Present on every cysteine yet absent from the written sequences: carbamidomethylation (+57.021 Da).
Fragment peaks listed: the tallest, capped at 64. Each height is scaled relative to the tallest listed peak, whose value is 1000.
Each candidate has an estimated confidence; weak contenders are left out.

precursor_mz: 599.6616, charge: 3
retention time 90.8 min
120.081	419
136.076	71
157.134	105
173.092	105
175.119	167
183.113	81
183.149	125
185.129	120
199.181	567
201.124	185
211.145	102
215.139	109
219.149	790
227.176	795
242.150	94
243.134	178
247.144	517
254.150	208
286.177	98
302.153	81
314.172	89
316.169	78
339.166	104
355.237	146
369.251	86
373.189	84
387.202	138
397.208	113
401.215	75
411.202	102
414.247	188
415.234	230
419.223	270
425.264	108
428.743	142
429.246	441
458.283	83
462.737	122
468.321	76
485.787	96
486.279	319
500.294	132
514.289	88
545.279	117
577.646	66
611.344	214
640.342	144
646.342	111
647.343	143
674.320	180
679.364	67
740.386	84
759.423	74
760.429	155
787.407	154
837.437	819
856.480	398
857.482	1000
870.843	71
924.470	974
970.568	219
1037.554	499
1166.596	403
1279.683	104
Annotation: y1+ = 175.119, y3+ = 425.264, y4+ = 611.344, y5+ = 740.386, y6+ = 837.437, y6++ = 419.223, y7+ = 924.470, y7++ = 462.737, y8+ = 1037.554, y9+ = 1166.596, y10+ = 1279.683, y10++ = 640.342, b2+ = 247.144, b7+ = 760.429, b4-H2O+ = 429.246, a2+ = 219.149, int AL-CO = 157.134, int TA = 173.092, int VT-H2O = 183.113, int AL = 185.129, int VT = 201.124, int LE-CO = 215.139, int LE = 243.134, int TAL = 286.177, int ALE = 314.172, Imm-F = 120.081
Proposed sequence: VFVTALEISPEWHIR, 99%
PTMs: none; Monoisotopic mass: 1795.9621 Da; Error: +0.5 ppm; Explained intensity: 51%; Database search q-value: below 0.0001; Order not fixed by the main ion series: V1-F2, V3-A5, H13-I14

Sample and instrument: The sample was sourced from Moorella thermoacetica ATCC 39073. The sample: strain: ATCC 39073. The proteins were cleaved with trypsin. MS2 spectra: HCD, acquired on Orbitrap Fusion Lumos.